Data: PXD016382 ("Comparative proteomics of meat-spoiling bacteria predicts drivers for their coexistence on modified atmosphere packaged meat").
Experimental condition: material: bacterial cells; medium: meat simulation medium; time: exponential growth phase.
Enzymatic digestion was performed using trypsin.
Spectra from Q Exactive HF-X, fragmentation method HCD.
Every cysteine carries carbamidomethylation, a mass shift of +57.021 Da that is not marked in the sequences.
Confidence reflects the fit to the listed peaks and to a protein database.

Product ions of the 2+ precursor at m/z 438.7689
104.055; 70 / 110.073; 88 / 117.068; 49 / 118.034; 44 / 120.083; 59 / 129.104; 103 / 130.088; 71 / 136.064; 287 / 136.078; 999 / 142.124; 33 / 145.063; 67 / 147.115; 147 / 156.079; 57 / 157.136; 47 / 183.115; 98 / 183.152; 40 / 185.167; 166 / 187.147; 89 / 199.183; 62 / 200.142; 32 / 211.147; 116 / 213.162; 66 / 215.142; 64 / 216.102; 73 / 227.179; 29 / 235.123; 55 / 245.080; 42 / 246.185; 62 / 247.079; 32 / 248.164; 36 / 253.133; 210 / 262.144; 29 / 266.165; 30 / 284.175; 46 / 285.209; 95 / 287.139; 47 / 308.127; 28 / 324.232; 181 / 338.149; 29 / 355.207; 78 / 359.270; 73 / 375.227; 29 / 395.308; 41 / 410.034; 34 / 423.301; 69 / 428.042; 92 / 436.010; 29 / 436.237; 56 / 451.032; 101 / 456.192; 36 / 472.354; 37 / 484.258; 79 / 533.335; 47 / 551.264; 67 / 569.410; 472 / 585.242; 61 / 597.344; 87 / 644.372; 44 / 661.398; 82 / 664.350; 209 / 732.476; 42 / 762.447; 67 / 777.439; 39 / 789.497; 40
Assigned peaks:
y1 147.12
y2 246.19
y3 359.27
y4 472.35
y5 569.41
y5(2+) 285.21
y6 732.48
y7 789.50
b2 145.06
b3 308.13
y1-H2O 129.10
y1-NH3 130.09
a2 117.07
internal PLL 324.23
internal PLLV 423.30
Imm-Y 136.08
Rank 1: SGYPLLVK (prob. 0.99)
Modified residues: none
Monoisotopic mass: 875.5117 Da
Precursor error: +13.2 ppm
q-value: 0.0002
Taxon: Carnobacterium maltaromaticum
Neutral mass: 875.523 Da